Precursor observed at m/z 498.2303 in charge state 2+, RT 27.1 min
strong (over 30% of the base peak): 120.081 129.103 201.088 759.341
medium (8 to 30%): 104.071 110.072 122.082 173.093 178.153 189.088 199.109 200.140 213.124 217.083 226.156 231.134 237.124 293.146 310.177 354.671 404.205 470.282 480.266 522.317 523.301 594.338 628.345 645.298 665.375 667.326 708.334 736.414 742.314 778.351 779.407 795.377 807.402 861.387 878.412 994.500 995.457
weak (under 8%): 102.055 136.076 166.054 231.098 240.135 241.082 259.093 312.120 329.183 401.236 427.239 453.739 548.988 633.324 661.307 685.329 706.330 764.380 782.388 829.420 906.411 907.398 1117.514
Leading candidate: AESRNSNFA
Reliability: confident
Next best: none
PTMs: none | Elemental formula: C40H62N14O16 | Intensity explained: 37% | Bond coverage: 4 of 8 | Stretches of unproven order: A1-E2, S3-S6
Matched peaks: 102.055 (immonium E), 120.081 (immonium F), 173.093 (a2), 201.088 (b2), 237.124 (y2), 645.298 (b6), 742.314 (b7-17), 759.341 (b7), 778.351 (y7-17), 795.377 (y7), 878.412 (a8), 906.411 (b8), 907.398 (y8-17), 995.457 (parent)

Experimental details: This one is from Homo sapiens. Sample details: strain: HCT116; material: colon cancer cells. No digest: the peptides were measured without adding a protease. Analysis was carried out on Orbitrap Fusion Lumos.